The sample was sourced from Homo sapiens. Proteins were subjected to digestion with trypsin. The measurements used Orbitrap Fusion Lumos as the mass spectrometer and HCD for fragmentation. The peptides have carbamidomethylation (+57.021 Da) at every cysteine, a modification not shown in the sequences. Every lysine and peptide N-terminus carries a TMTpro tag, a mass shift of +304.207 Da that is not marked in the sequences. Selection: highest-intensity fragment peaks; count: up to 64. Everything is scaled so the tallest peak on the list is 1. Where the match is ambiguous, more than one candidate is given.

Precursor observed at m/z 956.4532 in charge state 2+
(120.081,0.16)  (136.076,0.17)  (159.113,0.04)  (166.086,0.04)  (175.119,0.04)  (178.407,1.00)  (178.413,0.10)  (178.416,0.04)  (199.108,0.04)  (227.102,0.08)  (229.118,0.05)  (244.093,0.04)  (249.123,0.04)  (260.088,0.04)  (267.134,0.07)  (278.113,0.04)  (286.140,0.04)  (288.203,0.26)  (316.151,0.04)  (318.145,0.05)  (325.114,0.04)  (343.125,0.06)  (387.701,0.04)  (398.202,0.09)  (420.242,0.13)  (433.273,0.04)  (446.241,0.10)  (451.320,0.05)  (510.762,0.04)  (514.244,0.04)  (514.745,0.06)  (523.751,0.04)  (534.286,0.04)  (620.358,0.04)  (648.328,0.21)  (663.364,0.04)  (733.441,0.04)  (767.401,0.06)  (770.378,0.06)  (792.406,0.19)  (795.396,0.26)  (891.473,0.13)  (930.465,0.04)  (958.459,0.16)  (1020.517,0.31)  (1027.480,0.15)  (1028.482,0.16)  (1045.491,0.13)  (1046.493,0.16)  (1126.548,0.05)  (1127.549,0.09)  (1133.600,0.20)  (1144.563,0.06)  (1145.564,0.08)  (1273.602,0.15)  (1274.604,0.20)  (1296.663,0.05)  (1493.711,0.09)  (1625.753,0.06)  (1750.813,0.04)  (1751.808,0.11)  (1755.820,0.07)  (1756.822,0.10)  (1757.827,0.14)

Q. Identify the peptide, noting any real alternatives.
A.
1. DNNFYSVEIGDSTF, probability 99%

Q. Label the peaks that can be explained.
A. 120.081 is imm. F, 136.076 is imm. Y, 166.086 is y1, 249.123 is y2-H2O, 260.088 is internal GDS, 267.134 is y2, 286.140 is internal IGD, 316.151 is internal SVE, 420.242 is b1, 534.286 is b2, 648.328 is b3, 767.401 is a4, 795.396 is b4, 930.465 is a5, 958.459 is b5, 1027.480 is b6-H2O, 1028.482 is b6-H2O 13C, 1045.491 is b6, 1046.493 is b6 13C, 1126.548 is b7-H2O, 1144.563 is b7, 1145.564 is b7 13C, 1273.602 is b8, 1274.604 is b8 13C

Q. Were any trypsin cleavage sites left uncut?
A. No.